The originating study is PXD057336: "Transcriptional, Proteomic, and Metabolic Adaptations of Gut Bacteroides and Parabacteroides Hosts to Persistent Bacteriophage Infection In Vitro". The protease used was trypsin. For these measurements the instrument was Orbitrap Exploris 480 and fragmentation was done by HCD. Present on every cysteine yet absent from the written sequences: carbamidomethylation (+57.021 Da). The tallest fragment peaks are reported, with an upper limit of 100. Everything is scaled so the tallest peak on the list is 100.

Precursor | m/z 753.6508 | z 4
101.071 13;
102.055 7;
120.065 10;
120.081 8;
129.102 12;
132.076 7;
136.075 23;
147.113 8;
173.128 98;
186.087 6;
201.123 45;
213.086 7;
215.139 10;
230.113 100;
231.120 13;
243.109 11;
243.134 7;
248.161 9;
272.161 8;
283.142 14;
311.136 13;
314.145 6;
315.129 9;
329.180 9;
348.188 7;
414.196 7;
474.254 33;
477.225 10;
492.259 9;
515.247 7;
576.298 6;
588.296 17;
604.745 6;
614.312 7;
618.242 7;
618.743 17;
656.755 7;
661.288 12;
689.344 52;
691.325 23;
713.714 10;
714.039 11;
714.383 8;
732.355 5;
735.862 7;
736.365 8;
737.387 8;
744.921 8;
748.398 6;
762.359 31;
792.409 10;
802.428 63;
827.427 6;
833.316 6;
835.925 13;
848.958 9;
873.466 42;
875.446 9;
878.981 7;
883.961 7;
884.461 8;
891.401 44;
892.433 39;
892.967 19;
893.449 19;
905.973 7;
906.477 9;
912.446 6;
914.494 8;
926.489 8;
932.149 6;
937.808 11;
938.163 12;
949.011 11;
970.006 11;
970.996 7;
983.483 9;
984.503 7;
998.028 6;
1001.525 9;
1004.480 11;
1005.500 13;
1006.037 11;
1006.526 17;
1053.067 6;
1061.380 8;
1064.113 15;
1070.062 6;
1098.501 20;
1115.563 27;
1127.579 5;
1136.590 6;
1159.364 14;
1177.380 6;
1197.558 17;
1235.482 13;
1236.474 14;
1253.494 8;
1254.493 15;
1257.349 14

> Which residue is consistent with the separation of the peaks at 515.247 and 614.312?
Gap 99.065: valine (V), residue mass 99.068.

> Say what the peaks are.
147.113 → y1 +K
248.161 → y2 +T
474.254 → y4 +PE
588.296 → y5 +N
689.344 → y6 +T
802.428 → y7 +L
873.466 → y8 +A
1001.525 → y9 +Q
1115.563 → y10 +N
201.123 → b2 +SI
272.161 → b3 +A
515.247 → b5 +NE
614.312 → b6 +V
835.925 → b15^2
949.011 → b17^2 +LI
1006.037 → b18^2 +N
1070.062 → b19^2 +Q
713.714 → b19^3
737.387 → b20^3 +A
129.102 → y1-18
984.503 → y9-17
492.259 → y9-18^2
883.961 → b16-17^2
173.128 → a2
314.145 → internal NQA
315.129 → internal ANE
329.180 → internal KAE
414.196 → internal ANEV
101.071 → imm Q
102.055 → imm E
120.081 → imm F
884.461 → b16-17^2+i

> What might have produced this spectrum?
SIANEVKPNFNKAEQLINQALTNPETK
Match probability: 0.99
Likely interfering peptide: YDTMHGQFDGTIEADVENSK/3 at m/z 753.00, with y3 348.188, y4 477.225, y5 576.298, y6 691.325, y7 762.359, y8 891.401, b11 1253.494